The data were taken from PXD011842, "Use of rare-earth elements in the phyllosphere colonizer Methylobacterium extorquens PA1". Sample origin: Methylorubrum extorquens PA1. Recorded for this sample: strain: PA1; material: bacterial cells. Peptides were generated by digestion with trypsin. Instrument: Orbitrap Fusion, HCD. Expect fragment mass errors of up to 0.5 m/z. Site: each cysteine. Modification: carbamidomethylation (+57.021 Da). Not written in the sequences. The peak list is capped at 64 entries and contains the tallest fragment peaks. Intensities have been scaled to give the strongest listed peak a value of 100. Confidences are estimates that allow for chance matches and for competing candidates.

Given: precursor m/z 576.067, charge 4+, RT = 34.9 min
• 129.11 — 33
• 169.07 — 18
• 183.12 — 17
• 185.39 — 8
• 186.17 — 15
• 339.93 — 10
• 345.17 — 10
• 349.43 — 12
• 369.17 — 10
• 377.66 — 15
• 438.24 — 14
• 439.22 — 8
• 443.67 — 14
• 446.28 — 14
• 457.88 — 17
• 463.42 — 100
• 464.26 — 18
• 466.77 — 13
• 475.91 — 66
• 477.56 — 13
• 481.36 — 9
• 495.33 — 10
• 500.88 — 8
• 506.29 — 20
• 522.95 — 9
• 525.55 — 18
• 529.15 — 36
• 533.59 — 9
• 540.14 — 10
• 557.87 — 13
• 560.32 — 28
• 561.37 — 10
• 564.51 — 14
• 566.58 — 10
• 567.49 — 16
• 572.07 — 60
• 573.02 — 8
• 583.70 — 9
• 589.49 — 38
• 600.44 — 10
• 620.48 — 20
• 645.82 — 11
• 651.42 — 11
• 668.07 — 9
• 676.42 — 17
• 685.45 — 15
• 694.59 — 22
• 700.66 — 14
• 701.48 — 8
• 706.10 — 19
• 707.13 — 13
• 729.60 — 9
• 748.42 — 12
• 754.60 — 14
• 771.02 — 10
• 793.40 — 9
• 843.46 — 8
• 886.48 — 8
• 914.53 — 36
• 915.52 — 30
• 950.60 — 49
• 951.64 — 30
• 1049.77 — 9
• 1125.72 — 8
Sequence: GQEVRDTGAPIKVPVGHNTLGR (prob. 0.99)
Modified residues: none; Elemental formula: C98H165N33O31; Share of listed intensity explained: 49%; Backbone bonds with an ion: 12 of 21; Species: Methylorubrum extorquens; Neutral mass: 2300.239 Da
Peak annotations: 345.17 y3+; 446.28 y4+; 560.32 y5+; 349.43 y6++; 754.60 y7+; 950.60 y9+; 475.91 y9++; 525.55 y10++; 589.49 y11++; 645.82 y12++; 694.59 y13++; 463.42 y13+++; 186.17 b2+; 843.46 b8+; 914.53 b9+; 457.88 b9++; 676.42 b13++; 886.48 a9+; 506.29 b10++ or y15+++; 685.45 b6+ or y13-H2O++; 1049.77 y10+ or y20-H2O++; 561.37 y5+ M+1; 951.64 y9+ M+1